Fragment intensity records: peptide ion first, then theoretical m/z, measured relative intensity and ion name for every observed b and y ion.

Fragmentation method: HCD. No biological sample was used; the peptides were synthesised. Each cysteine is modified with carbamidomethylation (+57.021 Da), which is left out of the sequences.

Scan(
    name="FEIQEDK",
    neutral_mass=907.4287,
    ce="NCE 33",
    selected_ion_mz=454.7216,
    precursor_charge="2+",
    mz_values=np.array([147.113, 262.140, 277.118, 391.182, 519.241, 632.325, 761.368]),
    intensity_values=np.array([576, 282, 462, 290, 333, 999, 543]),
    label=["y1", "y2", "b2", "y3", "y4", "y5", "y6"]
)

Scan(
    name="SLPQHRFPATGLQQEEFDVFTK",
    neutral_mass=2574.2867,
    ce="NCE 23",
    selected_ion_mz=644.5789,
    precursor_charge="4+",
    mz_values=np.array([147.113, 201.123, 248.160, 378.700, 379.205, 395.229, 433.735, 435.907, 478.593, 494.297, 507.743, 517.780, 521.279, 564.294, 568.304, 571.772, 596.815, 607.308, 609.324, 653.357, 717.386, 756.393, 781.415, 792.397, 810.401, 845.937, 855.423, 866.463, 885.435, 910.458, 1014.478, 1041.506, 1142.536]),
    intensity_values=np.array([90, 59, 100, 50, 31, 183, 22, 36, 154, 99, 18, 25, 118, 107, 67, 51, 461, 99, 273, 999, 943, 548, 470, 47, 128, 206, 18, 49, 541, 172, 325, 38, 123]),
    label=["y1", "b2", "y2", "y6++", "b10+++", "y3", "b7++", "b12+++", "b13+++", "y4", "y8++", "b9++", "b14+++", "b15+++", "b10++", "y9++", "b11++", "b16+++", "y5", "b12++", "b13++", "y6", "b14++", "y20+++", "b21+++", "b15++", "y15++", "b7", "y7", "b16++", "y8", "b18++", "y9"]
)

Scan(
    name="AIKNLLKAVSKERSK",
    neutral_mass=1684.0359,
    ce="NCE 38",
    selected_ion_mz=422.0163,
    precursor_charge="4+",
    mz_values=np.array([147.113, 185.128, 195.627, 234.145, 260.148, 302.179, 313.223, 324.195, 344.877, 367.711, 390.246, 417.246, 420.266, 426.787, 427.266, 452.764, 458.281, 500.979, 516.812, 519.289, 540.350, 573.354, 629.896, 647.383, 653.434, 686.917, 734.416, 750.965, 833.484, 904.521, 1032.616, 1145.700, 1258.784]),
    intensity_values=np.array([111, 133, 10, 63, 30, 12, 161, 98, 8, 353, 279, 164, 12, 17, 297, 363, 52, 128, 358, 598, 328, 148, 89, 253, 22, 204, 999, 35, 363, 582, 180, 56, 12]),
    label=["y1", "b2", "y3++", "y2", "y4++", "y8+++", "b3", "y5++", "y9+++", "y6++", "y3", "y7++", "y11+++", "b8++", "b4", "y8++", "y12+++", "y13+++", "y9++", "y4", "b5", "y10++", "y11++", "y5", "b6", "y12++", "y6", "y13++", "y7", "y8", "y9", "y10", "y11"]
)

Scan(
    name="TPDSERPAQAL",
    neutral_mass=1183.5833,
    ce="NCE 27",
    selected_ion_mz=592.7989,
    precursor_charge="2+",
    mz_values=np.array([132.102, 199.108, 203.139, 314.135, 491.733, 499.287, 527.252, 542.275, 686.310, 854.400, 871.463, 982.459, 986.490]),
    intensity_values=np.array([67, 142, 197, 134, 460, 90, 730, 999, 142, 145, 205, 265, 501]),
    label=["y1", "b2", "y2", "b3", "b9++", "y5", "b10++", "y10++", "b6", "b8", "y8", "b9", "y9"]
)

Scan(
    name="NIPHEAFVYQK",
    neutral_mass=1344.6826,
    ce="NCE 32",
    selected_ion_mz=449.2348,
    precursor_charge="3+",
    mz_values=np.array([147.113, 219.621, 228.134, 269.155, 275.171, 438.235, 511.259, 537.303, 559.785, 684.372, 755.409, 809.394, 884.451, 1021.510]),
    intensity_values=np.array([466, 61, 195, 68, 266, 999, 959, 463, 720, 247, 367, 24, 621, 123]),
    label=["y1", "y3++", "b2", "y4++", "y2", "y3", "y8++", "y4", "y9++", "y5", "y6", "b7", "y7", "y8"]
)

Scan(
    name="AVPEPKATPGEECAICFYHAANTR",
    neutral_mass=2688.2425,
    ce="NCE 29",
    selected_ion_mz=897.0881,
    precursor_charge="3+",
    mz_values=np.array([171.113, 175.119, 335.175, 390.210, 461.247, 532.284, 570.256, 626.798, 662.317, 669.343, 742.332, 832.406, 948.412, 979.474, 998.936, 1010.961, 1034.454, 1139.505, 1147.028, 1252.589, 1260.076, 1323.626]),
    intensity_values=np.array([240, 224, 278, 136, 305, 451, 402, 237, 141, 704, 213, 568, 915, 445, 371, 107, 311, 999, 654, 293, 163, 121]),
    label=["b2", "y1", "y6++", "y3", "y4", "y5", "y9++", "y10++", "y11++", "y6", "y12++", "y7", "y16++", "y8", "y17++", "b18++", "y18++", "y9", "y20++", "y10", "y22++", "y11"]
)

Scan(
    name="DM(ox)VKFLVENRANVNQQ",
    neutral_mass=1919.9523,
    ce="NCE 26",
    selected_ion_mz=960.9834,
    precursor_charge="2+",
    mz_values=np.array([147.076, 263.070, 275.135, 362.138, 389.178, 488.246, 490.233, 602.289, 637.301, 673.326, 717.364, 750.385, 766.898, 780.418, 823.920, 829.427, 829.952, 849.454, 887.949, 903.470, 943.470, 978.496, 1072.513, 1171.581, 1248.641, 1284.666, 1319.678, 1431.734, 1433.721, 1532.789]),
    intensity_values=np.array([114, 999, 180, 608, 426, 97, 159, 55, 420, 38, 135, 352, 227, 496, 312, 157, 259, 249, 762, 446, 643, 90, 690, 735, 60, 521, 57, 463, 32, 36]),
    label=["y1", "b2", "y2", "b3", "y3", "y4", "b4", "y5", "b5", "y6", "b12++", "b6", "b13++", "y13++", "b14++", "y7", "y14++", "b7", "b15++", "y15++", "y8", "b8", "y9", "y10", "b10", "y11", "b11", "y12", "b12", "b13"]
)

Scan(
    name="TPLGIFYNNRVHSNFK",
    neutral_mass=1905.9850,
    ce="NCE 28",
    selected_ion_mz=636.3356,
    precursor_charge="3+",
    mz_values=np.array([147.113, 199.108, 294.181, 312.192, 369.213, 482.297, 495.256, 558.289, 639.821, 706.875, 713.355, 731.383, 769.897, 798.408, 854.950, 903.476]),
    intensity_values=np.array([355, 224, 89, 84, 63, 46, 48, 63, 183, 73, 470, 71, 159, 999, 591, 75]),
    label=["y1", "b2", "y2", "b3", "b4", "b5", "y4", "y9++", "y10++", "b12++", "y11++", "y6", "y12++", "y13++", "y14++", "y15++"]
)